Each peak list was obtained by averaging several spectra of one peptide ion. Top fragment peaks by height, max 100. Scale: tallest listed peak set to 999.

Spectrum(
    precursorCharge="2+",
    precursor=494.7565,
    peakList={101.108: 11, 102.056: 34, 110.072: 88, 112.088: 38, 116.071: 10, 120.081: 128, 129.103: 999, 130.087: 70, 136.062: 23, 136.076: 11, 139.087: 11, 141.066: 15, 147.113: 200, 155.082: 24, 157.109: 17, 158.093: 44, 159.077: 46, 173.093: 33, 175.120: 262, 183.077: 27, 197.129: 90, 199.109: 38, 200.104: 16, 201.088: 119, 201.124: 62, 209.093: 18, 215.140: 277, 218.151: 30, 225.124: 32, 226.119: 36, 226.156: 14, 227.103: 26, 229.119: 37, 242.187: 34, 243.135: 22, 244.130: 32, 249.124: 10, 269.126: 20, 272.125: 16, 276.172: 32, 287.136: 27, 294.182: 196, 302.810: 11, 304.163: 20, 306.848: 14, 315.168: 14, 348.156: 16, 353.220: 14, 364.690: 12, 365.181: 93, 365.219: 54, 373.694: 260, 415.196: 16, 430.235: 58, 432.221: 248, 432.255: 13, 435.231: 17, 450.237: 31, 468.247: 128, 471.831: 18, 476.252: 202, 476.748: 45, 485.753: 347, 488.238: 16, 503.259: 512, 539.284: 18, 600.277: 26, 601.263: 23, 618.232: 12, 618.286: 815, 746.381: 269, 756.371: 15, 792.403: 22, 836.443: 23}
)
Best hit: ELKDAGAER - confident, 99%
Mods: none | Cleavages seen: 7 of 8
Marked peaks: 175.120 = y1+ +R | 304.163 = y2+ +E | 432.221 = y4+ +GA | 503.259 = y5+ +A | 618.286 = y6+ +D | 746.381 = y7+ +K | 373.694 = y7++ | 430.235 = y8++ +L | 243.135 = b2+ +EL | 157.109 = y1-H2O+ | 158.093 = y1-NH3+ | 287.136 = y2-NH3+ | 415.196 = y4-NH3+ | 600.277 = y6-H2O+ | 601.263 = y6-NH3+ | 364.690 = y7-H2O++ | 365.181 = y7-NH3++ | 225.124 = b2-H2O+ | 353.220 = b3-H2O+ | 468.247 = b4-H2O+ | 539.284 = b5-H2O+ | 102.056 = a1+ | 215.140 = a2+ | 485.753 = prec-H2O++ | 173.093 = internal-AE-CO | 183.077 = internal-AE-H2O | 200.104 = internal-AGA | 201.088 = internal-AE | 242.187 = internal-LK | 244.130 = internal-KD | 315.168 = internal-KDA | 101.108 = immonium K | 112.088 = immonium R-NH3

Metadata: The sample is from Escherichia coli. For these spectra the fragmentation method was HCD.